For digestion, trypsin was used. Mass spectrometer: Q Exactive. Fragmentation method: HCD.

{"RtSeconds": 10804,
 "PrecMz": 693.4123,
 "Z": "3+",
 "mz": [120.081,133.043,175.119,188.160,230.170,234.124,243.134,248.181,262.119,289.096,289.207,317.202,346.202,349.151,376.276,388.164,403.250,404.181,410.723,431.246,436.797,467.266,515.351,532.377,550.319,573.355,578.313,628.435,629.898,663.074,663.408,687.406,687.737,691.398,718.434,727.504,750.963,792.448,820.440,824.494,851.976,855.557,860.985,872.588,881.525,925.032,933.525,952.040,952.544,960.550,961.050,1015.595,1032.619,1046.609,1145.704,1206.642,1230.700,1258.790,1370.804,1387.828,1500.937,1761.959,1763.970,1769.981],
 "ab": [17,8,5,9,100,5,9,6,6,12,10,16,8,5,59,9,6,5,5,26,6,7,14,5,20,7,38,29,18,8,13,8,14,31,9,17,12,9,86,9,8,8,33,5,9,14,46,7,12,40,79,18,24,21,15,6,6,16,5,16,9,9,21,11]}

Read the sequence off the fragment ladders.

In neutral form, the 3+ precursor at m/z 693.4123 has a mass of 2077.215 Da.

y series, reading in from the C-terminus, initial value water plus a proton (19.018):
y1 376.276: +357.258 = K(+229.16)
y2 532.377: +156.101 = R
y? 872.588: +340.211 = an unread stretch
y? 1032.619: +160.031 = C(+57.02)
y? 1145.704: +113.085 = L/I
y? 1258.790: +113.086 = L/I
y? 1387.828: +129.038 = E
End of the y ladder to MH+: 690.39 = an unread stretch

Starting from a proton (1.007), the b series reads from the N-terminus:
b1 317.202: +316.195 = S with the terminal +229.16
b2 431.246: +114.044 = N
b3 578.313: +147.067 = F
b4 691.398: +113.085 = L/I
b5 820.440: +129.042 = E
b6 933.525: +113.085 = L/I
b7 1046.609: +113.084 = L/I
b8 1206.642: +160.033 = C(+57.02)

What the steps support is (tmt)-SNFLELLC(cam){340.211}RK(tmt); they leave the rest open. Leu and Ile weigh the same, so both are written L.

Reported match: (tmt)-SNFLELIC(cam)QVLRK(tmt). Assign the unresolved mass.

QVL accounts for the 340.211 gap (calc. 340.211).
Whole peptide: calculated 2077.212 Da, measured 2077.215.

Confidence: 0.99
Peak assignments:
Imm-F	120.081
Imm-C(cam)	133.043
cleaved tag	230.170
int NF-CO	234.124
int LE	243.134
int NF	262.119
int C(cam)Q	289.096
a1	289.207
b1	317.202
y1	376.276
int C(cam)QV	388.164
a2	403.250
b2	431.246
y5++	436.797
y2-NH3	515.351
y2	532.377
a3	550.319
y7++	573.355
b3	578.313
y3-NH3	628.435
y8++	629.898
precursor-H2O+++	687.406
precursor-NH3+++	687.737
b4	691.398
y4-NH3	727.504
y10++	750.963
a5	792.448
b5	820.440
y11++	824.494
b12++	851.976
y5-NH3	855.557
y5	872.588
y12++	881.525
b6	933.525
y6-NH3	1015.595
y6	1032.619
b7	1046.609
y7	1145.704
b8	1206.642
y8	1258.790
y9-NH3	1370.804
y9	1387.828